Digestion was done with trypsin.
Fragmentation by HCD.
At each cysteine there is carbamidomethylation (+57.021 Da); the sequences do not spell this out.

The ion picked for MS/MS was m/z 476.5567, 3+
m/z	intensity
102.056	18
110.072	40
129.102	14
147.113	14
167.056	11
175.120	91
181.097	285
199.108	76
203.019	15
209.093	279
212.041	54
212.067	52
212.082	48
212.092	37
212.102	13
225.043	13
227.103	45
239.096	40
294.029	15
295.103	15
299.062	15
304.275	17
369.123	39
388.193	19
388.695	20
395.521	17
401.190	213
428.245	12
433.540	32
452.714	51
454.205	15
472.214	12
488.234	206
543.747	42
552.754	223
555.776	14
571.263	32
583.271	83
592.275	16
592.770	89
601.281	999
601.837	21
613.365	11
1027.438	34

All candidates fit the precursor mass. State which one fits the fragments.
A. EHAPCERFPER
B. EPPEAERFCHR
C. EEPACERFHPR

Selected: B, EPPEAERFCHR.

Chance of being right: 99%
Matched peaks: 175.120 is y1+; 472.214 is y3+; 388.193 is y5++; 452.714 is y6++; 488.234 is y7++; 552.754 is y8++; 601.281 is y9++; 401.190 is y9+++; 433.540 is y10+++; 227.103 is b2+; 543.747 is y8-H2O++; 592.275 is y9-H2O++; 592.770 is y9-NH3++; 209.093 is b2-H2O+; 102.056 is a1+; 199.108 is a2+; 110.072 is imm(H)